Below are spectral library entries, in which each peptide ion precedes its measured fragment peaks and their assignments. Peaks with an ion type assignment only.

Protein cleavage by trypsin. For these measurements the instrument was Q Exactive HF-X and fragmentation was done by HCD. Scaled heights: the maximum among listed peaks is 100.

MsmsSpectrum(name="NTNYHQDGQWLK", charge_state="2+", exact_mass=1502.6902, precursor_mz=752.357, ms2=[
    (110.073,26,"immonium H"),
    (129.104,53,"y1-H2O"),
    (130.088,43,"y1-NH3"),
    (136.078,27,"immonium Y"),
    (147.115,84,"y1"),
    (159.094,85,"immonium W"),
    (188.105,25,"a2"),
    (216.101,97,"b2"),
    (260.199,59,"y2"),
    (446.282,36,"y3"),
    (493.208,26,"b4"),
    (506.263,42,"y8²⁺"),
    (630.273,31,"b5"),
    (631.364,40,"y5"),
    (644.818,34,"y10²⁺"),
    (695.340,34,"y11²⁺"),
    (743.353,45,"precursor-H2O²⁺"),
    (743.851,100,"precursor-NH3²⁺"),
    (746.386,41,"y6"),
    (857.421,25,"y7-NH3"),
    (874.461,37,"y7"),
    (1011.514,92,"y8"),
    (1058.439,57,"b9"),
    (1174.579,28,"y9"),
    (1244.517,31,"b10")
])
Assignment confidence: 0.90